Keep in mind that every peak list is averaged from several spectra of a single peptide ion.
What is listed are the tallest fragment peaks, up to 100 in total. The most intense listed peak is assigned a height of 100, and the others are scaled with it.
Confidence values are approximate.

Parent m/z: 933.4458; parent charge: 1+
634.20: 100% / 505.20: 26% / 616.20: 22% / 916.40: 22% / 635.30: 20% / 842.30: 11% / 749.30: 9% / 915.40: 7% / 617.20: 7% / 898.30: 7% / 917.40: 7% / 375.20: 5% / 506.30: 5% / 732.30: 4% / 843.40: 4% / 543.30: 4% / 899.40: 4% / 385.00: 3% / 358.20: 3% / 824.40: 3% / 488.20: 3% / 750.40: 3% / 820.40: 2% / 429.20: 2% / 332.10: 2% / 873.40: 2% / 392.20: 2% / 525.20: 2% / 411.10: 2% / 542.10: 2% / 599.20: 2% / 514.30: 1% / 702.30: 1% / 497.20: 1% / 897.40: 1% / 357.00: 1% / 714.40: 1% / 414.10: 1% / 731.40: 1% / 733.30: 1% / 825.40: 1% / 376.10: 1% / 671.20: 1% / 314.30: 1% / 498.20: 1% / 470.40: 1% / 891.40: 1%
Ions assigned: 505.20 = y4+ | 634.20 = y5+ | 749.30 = y6+ | 429.20 = b4+ | 616.20 = y5-H2O+ | 915.40 = precursor-H2O+ | 916.40 = precursor-NH3+ | 506.30 = y4+ iso1 | 617.20 = y5-H2O+ iso1 | 635.30 = y5+ iso1 | 750.40 = y6+ iso1
Likeliest peptide: LADELC(+57.02)GR
How sure: near certain, 99%
Modified residues: carbamidomethylation on C6
Molecular formula: C37H64N12O14S
Monoisotopic mass: 932.4386 Da
Matched intensity: 71%
Bonds covered: 3 of 7
Organism: Escherichia coli

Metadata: The sample was sourced from Escherichia coli. Peptide fragmentation: CID. Fragment masses are of low resolution, good to about 0.5 m/z.